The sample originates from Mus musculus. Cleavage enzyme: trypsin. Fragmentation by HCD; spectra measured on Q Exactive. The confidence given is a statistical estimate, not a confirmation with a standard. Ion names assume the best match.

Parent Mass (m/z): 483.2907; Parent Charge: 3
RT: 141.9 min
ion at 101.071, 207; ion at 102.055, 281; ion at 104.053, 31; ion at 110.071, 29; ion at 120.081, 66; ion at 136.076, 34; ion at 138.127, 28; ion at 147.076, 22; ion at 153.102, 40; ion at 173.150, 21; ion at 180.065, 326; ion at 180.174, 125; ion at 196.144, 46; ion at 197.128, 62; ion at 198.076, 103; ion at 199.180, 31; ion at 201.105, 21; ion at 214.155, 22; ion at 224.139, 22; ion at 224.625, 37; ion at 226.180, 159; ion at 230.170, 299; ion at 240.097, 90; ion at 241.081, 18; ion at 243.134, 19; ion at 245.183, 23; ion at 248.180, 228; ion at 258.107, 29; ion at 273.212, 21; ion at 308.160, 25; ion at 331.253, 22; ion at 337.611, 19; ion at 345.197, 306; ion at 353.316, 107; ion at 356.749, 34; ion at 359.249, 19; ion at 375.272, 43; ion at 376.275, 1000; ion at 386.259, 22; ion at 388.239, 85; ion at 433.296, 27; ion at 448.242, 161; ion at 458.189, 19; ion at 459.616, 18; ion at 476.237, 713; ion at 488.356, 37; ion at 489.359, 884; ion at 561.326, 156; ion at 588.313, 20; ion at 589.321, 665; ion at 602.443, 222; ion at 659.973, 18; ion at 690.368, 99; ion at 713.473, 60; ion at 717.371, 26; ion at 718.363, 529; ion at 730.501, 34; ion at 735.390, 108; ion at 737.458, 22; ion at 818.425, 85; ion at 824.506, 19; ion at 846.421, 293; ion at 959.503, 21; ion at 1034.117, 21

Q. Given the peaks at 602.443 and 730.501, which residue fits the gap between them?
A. Spacing 128.058 -> glutamine (Q), residue mass 128.059.

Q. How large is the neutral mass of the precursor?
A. 1446.850 Da, found by subtracting 1.00728 from the m/z and multiplying the difference by 3.

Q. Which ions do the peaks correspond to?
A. 101.071 is immonium Q | 102.055 is immonium E | 104.053 is immonium M | 230.170 is cleaved tag | 240.097 is internal EQ-H2O | 243.134 is internal LE | 245.183 is y2++ | 258.107 is internal EQ | 345.197 is b1 | 359.249 is y1-NH3 | 376.275 is y1 | 448.242 is a2 | 476.237 is b2 | 489.359 is y2 | 561.326 is a3 | 589.321 is b3 | 602.443 is y3 | 690.368 is a4 | 713.473 is y4-NH3 | 718.363 is b4 | 730.501 is y4 | 818.425 is a5 | 846.421 is b5 | 959.503 is b6

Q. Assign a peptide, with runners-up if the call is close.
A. (tmt)-DMLEQLLK(tmt) - 0.99